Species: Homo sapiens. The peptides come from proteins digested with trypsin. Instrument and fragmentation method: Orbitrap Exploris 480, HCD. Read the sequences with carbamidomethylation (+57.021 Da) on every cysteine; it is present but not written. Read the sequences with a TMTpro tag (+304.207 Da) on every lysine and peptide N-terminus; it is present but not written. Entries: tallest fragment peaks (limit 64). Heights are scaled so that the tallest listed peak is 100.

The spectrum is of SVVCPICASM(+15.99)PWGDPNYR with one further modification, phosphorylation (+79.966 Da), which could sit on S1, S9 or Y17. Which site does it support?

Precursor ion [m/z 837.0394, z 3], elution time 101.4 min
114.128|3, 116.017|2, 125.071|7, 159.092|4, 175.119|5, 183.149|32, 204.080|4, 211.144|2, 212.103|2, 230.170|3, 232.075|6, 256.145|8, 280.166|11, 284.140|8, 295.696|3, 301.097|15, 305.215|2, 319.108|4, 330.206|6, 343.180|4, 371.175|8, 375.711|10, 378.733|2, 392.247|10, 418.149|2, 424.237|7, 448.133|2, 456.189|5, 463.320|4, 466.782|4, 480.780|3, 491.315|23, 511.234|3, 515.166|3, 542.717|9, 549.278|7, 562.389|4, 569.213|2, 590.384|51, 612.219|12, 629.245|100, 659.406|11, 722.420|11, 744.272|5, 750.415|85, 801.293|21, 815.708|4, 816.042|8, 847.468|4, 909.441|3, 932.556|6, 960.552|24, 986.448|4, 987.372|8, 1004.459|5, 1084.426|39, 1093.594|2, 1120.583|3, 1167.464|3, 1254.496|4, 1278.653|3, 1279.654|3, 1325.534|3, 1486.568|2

Y17 fits y4 at 629.245, y6 at 801.293 and y8 at 1084.426; the alternative, S9, fails to. ion(s): b3 at 590.384, y4 at 629.245 and b4 at 750.415 | fits: Y17 | does not fit: S1. SVVCPICASM(+15.99)PWGDPNY(+79.97)R, modified at Y17.

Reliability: 0.99
Marked peaks: 159.092 [immonium W], 175.119 [y1], 183.149 [internal-PI-CO], 204.080 [internal-CA-CO], 211.144 [internal-PI], 212.103 [internal-PN], 232.075 [internal-CA], 256.145 [internal-PW-CO], 284.140 [internal-PW], 301.097 [internal-CAS-H2O], 305.215 [cleaved tag], 319.108 [internal-CAS], 371.175 [internal-CPI], 392.247 [b1], 418.149 [y2], 456.189 [internal-PWGD], 463.320 [a2], 491.315 [b2], 515.166 [y3-NH3], 542.717 [y8++], 562.389 [a3], 590.384 [b3], 612.219 [y4-NH3], 629.245 [y4], 722.420 [a4], 744.272 [y5], 750.415 [b4], 801.293 [y6], 815.708 [precursor-CH4SO+++], 816.042 [precursor-CH4SO+++ isotope], 847.468 [b5], 932.556 [a6], 960.552 [b6], 987.372 [y7], 1084.426 [y8], 1120.583 [b7], 1167.464 [y9-CH4SO], 1254.496 [y10-CH4SO], 1278.653 [b9], 1279.654 [b9 isotope], 1325.534 [y11-CH4SO]